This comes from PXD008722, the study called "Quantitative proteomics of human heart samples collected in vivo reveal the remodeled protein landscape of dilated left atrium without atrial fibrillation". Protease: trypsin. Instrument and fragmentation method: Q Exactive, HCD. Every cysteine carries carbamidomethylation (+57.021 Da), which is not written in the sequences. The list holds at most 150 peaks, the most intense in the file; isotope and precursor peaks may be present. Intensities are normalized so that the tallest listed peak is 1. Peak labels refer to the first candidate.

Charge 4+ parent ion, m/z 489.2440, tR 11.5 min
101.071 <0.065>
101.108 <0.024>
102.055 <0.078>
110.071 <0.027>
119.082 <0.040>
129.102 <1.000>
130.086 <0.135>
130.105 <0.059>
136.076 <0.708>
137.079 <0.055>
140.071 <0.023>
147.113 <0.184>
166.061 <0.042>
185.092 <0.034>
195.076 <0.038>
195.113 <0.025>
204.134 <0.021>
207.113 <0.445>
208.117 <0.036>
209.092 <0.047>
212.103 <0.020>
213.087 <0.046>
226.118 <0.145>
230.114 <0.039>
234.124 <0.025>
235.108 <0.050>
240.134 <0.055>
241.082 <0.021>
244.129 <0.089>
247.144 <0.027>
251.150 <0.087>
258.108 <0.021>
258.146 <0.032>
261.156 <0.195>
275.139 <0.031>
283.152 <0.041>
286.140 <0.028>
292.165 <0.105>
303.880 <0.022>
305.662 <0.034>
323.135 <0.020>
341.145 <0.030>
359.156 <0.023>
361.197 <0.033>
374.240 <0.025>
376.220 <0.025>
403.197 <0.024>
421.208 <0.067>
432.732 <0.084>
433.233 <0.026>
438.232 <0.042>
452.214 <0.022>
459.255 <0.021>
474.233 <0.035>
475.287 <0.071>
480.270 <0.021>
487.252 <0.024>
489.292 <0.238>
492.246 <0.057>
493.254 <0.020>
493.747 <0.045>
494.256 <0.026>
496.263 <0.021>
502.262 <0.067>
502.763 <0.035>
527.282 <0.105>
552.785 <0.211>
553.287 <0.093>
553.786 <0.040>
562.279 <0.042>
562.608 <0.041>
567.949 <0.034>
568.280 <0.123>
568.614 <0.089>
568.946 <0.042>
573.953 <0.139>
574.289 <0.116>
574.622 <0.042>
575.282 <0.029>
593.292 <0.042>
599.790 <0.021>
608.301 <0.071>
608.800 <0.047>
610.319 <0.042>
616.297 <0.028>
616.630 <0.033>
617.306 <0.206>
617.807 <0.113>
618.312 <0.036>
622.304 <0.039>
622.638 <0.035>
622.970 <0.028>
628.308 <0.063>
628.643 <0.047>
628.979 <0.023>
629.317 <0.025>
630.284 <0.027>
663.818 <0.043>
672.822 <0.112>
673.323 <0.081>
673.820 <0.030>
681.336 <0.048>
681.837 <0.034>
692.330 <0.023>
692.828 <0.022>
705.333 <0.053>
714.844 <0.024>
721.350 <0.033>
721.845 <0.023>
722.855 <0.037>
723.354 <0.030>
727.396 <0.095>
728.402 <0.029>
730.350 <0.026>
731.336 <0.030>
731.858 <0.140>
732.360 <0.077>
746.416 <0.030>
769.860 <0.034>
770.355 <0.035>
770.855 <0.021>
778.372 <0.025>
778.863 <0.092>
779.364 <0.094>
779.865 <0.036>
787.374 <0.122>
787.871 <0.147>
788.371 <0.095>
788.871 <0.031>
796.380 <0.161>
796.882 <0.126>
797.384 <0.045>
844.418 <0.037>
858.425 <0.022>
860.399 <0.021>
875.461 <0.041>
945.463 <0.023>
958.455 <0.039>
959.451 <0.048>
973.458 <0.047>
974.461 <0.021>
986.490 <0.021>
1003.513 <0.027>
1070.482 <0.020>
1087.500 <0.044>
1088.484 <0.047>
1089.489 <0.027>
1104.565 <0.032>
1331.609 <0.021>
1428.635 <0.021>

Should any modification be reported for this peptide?
No, there is none to report.

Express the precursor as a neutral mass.
The m/z less the proton mass (1.00728), all multiplied by 4, is 1952.947 Da.

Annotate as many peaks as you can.
101.071: Q immonium; 101.108: K immonium; 102.055: E immonium; 129.102: y1-18; 130.086: y1-17; 130.105: y1-18 isotope; 136.076: Y immonium; 137.079: Y immonium isotope; 147.113: y1; 207.113: a2; 208.117: a2 isotope; 212.103: internal-TQ-18; 230.114: internal-TQ; 235.108: b2; 240.134: internal-KE-18; 244.129: y2-17; 258.108: internal-QE; 258.146: internal-KE; 261.156: y2; 292.165: internal-YK; 341.145: internal-ETQ-18; 359.156: internal-ETQ; 374.240: y3; 403.197: internal-YKE-18; 421.208: internal-YKE; 438.232: y7^2+; 474.233: b4-18; 475.287: y4; 487.252: internal-KETQ; 492.246: b4; 493.747: y8-17^2+; 502.262: y8^2+; 502.763: y8^2+ isotope; 552.785: y9^2+; 553.287: y9^2+ isotope; 553.786: y9^2+ 2nd isotope; 573.953: y14^3+; 574.289: y14^3+ isotope; 574.622: y14^3+ 2nd isotope; 575.282: b5-18; 593.292: b5; 608.301: y10-18^2+; 608.800: y10-18^2+ isotope; 617.306: y10^2+; 617.807: y10^2+ isotope; 618.312: y10^2+ 2nd isotope; 628.308: y15^3+; 628.643: y15^3+ isotope; 628.979: y15^3+ 2nd isotope; 629.317: y15^3+ 3rd isotope; 672.822: y11-17^2+; 673.323: y11-17^2+ isotope; 673.820: y11-17^2+ 2nd isotope; 681.336: y11^2+; 681.837: y11^2+ isotope; 721.350: b6; 722.855: y12-18^2+; 723.354: y12-18^2+ isotope; 731.336: b12-18^2+; 731.858: y12^2+; 732.360: y12^2+ isotope; 746.416: y6; 787.374: y13-18^2+; 787.871: y13-17^2+; 788.371: y13-17^2+ isotope; 788.871: y13-17^2+ 2nd isotope; 796.380: y13^2+; 796.882: y13^2+ isotope; 797.384: y13^2+ 2nd isotope; 858.425: y7-17; 875.461: y7; 986.490: y8-17; 1003.513: y8; 1104.565: y9

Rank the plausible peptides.
AYKETQETQERDTLNK 0.99